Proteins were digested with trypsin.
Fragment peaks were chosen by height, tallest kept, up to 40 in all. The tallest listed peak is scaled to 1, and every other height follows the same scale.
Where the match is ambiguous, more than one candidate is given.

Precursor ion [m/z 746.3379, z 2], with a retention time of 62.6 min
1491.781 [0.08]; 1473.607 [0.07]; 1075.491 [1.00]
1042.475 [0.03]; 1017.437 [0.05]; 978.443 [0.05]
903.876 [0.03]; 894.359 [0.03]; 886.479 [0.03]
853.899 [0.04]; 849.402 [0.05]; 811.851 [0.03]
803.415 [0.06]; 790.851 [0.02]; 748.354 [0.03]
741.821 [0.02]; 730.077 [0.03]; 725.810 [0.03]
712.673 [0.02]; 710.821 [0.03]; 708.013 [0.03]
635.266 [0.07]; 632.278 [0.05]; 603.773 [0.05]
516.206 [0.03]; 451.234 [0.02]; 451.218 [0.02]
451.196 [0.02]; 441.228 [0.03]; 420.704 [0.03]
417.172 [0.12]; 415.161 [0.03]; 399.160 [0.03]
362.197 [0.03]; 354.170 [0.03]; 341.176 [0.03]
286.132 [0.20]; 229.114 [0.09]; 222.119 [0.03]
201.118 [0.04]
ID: DLGMPETLWNC(cam)R (very high)
Molecular formula: C63H98N18O20S2
Monoisotopic mass: 1490.6646 Da
Precursor error: -2.3 ppm
Explained intensity: 67%
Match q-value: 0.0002
Measured neutral mass: 1490.661 Da
Order not shown by the fragments: D1-L2, W9-R12
Annotation:
mz,ion
1075.49,y8
286.13,b3
417.17,b4
229.11,b2
635.27,y4
978.44,y7
603.77,y9^2
849.40,y6
632.28,y10^2
201.12,a2
748.35,y5
441.23,PETL internal
415.16,GMPE internal
399.16,b4-H2O